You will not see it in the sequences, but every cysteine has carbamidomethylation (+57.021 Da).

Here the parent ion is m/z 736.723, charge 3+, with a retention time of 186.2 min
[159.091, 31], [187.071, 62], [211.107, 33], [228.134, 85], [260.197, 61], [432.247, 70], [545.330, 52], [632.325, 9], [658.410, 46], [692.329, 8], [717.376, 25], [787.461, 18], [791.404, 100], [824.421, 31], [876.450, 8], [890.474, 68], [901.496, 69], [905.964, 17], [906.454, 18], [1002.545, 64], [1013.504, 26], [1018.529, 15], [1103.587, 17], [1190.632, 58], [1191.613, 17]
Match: VQTPHEVVQSTTNELLGDLK, high
Modified residues: none
Theoretical neutral mass: 2207.1434 Da
Backbone bonds with an ion: 13 of 19
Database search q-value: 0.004
Protein match: Toluene tolerance protein (ttg2D, Q88P91)
Species: Pseudomonas putida
Peptide ends: one end was not made by the enzyme
Stretches of unproven order: V1-Q2, T3-E6, G17-D18, L19-K20
Matched peaks: [(260.197, "y2"), (432.247, "y4"), (545.330, "y5"), (658.410, "y6"), (787.461, "y7"), (901.496, "y8"), (1002.545, "y9"), (1103.587, "y10"), (1190.632, "y11"), (228.134, "b2"), (692.329, "b6"), (791.404, "b7"), (890.474, "b8"), (1018.529, "b9"), (211.107, "b2-NH3")]

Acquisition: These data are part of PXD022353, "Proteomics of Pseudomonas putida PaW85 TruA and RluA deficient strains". This one is from Pseudomonas putida KT2440. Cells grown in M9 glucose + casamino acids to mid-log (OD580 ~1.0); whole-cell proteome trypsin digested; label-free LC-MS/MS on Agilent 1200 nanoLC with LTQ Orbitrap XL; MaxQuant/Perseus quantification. The sample: strain: PaW85 (KT2440 isogenic); material: whole cells; genotype: rluA deletion; medium: M9 glucose + casamino acids; time: mid-log phase. Proteins were proteolysed with trypsin. Spectrometer: LTQ Orbitrap XL.